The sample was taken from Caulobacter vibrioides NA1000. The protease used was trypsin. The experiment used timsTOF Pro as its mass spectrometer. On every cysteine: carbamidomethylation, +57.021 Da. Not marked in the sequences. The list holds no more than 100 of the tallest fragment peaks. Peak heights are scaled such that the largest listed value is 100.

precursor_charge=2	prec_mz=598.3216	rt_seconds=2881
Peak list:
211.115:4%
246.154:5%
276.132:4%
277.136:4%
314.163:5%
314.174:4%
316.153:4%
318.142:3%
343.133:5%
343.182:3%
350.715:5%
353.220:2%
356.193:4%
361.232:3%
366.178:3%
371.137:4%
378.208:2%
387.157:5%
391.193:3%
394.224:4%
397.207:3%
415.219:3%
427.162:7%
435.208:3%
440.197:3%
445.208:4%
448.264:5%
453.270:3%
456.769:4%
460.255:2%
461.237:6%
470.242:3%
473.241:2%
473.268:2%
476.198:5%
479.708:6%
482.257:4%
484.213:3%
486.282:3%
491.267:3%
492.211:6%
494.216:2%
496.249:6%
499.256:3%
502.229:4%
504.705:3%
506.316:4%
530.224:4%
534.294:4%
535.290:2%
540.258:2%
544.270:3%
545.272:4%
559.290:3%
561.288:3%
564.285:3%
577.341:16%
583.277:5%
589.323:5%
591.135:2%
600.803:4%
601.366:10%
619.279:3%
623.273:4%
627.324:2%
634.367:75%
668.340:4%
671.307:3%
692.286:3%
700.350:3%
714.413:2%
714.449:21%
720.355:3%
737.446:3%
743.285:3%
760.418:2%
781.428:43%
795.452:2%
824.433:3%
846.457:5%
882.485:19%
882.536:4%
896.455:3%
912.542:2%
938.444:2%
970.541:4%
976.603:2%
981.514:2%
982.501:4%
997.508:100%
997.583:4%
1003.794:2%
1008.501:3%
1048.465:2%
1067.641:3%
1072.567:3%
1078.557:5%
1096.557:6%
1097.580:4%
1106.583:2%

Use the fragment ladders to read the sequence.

The neutral mass calculated from the precursor m/z 598.3216 and charge 2+ is 1194.629 Da.

y series, read from the C-terminus, starting from water plus a proton (19.018):
y2 246.154: +227.136 = a gap that fits A + R, or L/I + N, or Q + V (order open)
y4 506.316: +260.162 = a gap that fits F + L/I (order open)
y5 577.341: +71.025 = A
y6 634.367: +57.026 = G
y7 781.428: +147.061 = F
y8 882.485: +101.057 = T
y9 997.508: +115.023 = D
Remaining mass between the last y ion and MH+: 198.13 = a gap consistent with V + V

b series, read from the N-terminus, starting from a proton (1.007):
b ion 314.174: +313.167 = an unread stretch
b ion 415.219: +101.045 = T

These steps get as far as {198.13}DTFGA{260.162}{227.136}, leaving the gaps open.

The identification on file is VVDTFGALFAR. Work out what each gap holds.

VV accounts for the 198.13 gap (calc. 198.137).
LF accounts for the 260.162 gap (calc. 260.152).
AR accounts for the 227.136 gap (calc. 227.138).
Peptide mass: 1194.640 Da (calculated).

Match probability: 0.99
Annotation:
246.154 → y2
506.316 → y4
577.341 → y5
634.367 → y6
781.428 → y7
882.485 → y8
997.508 → y9
499.256 → y9²⁺
314.174 → b3
415.219 → b4
1078.557 → y10-H2O
397.207 → b4-H2O
544.270 → b5-H2O
589.323 → precursor-H2O²⁺
276.132 → internal FGA